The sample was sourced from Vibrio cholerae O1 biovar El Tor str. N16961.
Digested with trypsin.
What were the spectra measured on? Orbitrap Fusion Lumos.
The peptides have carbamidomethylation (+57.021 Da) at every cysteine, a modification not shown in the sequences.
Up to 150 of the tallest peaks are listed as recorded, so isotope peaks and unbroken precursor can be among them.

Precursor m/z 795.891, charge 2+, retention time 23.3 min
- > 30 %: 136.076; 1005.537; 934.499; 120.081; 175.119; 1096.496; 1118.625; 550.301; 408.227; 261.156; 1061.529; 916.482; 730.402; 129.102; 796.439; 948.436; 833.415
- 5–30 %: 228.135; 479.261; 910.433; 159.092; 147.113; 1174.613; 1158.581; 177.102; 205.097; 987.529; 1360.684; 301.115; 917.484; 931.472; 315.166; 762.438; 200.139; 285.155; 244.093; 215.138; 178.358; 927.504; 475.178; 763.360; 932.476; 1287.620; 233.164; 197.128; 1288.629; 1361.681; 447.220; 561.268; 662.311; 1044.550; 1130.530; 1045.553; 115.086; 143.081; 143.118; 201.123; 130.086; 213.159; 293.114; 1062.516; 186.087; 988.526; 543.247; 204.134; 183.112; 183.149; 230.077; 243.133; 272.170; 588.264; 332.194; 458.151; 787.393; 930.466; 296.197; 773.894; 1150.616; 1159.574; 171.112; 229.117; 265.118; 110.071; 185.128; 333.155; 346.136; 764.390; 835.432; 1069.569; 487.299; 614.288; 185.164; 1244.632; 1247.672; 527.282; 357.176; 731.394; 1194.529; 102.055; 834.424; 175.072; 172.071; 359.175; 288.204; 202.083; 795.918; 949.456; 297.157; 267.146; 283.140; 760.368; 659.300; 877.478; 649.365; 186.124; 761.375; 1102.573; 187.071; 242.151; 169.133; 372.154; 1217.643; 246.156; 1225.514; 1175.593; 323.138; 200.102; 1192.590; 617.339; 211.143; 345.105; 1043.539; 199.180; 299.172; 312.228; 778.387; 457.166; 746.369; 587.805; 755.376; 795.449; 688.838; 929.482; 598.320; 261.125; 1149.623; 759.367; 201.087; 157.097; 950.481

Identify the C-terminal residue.
Arginine, symbol R.

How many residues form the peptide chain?
Number of residues: 14.

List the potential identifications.
FGVEGNAWGWAQLR, secure

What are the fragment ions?
y1+ = 175.119, y2+ = 288.204, y4+ = 487.299, y6+ = 730.402, y7+ = 916.482, y8+ = 987.529, y10+ = 1158.581, y11+ = 1287.620, b2+ = 205.097, a2+ = 177.102, prec-NH3++ = 787.393, Imm-E = 102.055, Imm-F = 120.081, Imm-W = 159.092, y7+ isotope = 917.484, y8+ isotope = 988.526, y11+ isotope = 1288.629
Probably mixed in: AANDDLLNSIWLLDSEKNEAR, 3+, precursor 796.40. Ions: b2+ = 143.081, y2+ = 246.156, b4+ = 372.154, y5+ = 617.339, y7+ = 833.415, y8+ = 948.436, y9+ = 1061.529, y10+ = 1174.613, y11+ = 1360.684